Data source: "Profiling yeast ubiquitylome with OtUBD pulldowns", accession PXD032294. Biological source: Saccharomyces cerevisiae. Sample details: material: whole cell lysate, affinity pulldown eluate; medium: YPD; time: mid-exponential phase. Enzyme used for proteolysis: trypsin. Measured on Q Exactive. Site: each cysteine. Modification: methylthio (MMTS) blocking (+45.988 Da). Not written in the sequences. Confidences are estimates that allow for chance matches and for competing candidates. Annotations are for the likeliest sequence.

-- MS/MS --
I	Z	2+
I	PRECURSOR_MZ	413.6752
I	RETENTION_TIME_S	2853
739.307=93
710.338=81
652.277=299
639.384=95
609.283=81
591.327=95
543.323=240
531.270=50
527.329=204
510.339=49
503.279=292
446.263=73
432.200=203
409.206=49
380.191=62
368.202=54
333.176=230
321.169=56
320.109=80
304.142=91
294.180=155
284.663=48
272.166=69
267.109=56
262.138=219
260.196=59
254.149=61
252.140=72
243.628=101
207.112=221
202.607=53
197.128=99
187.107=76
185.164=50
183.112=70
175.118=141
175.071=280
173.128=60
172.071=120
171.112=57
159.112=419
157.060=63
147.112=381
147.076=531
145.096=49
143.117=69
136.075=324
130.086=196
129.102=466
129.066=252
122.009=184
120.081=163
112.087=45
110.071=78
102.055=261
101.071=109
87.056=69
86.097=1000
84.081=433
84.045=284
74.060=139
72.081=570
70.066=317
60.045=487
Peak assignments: y1 at 147.112; y2 at 262.138; y3 at 333.176; y4 at 446.263; y5 at 503.279; y5++ at 252.140; y6 at 652.277; y7 at 739.307; b2 at 175.071; y1-H2O at 129.102; y1-NH3 at 130.086; y5-NH3++ at 243.628; b2-H2O at 157.060; a1 at 60.045; a2 at 147.076; internal CGL at 320.109; immonium K-NH3 at 84.081; immonium L/I at 86.097
Best hit: SSCGLADK, 99%
Elemental formula: C31H55N9O13S2 | Calculated mass: 825.3361 Da | Intensity explained: 46% | Protein: E4 ubiquitin-protein ligase UFD2 (UFD2, P54860) | Species: Saccharomyces cerevisiae | Precursor neutral mass: 825.336 Da | Stretches of unproven order: none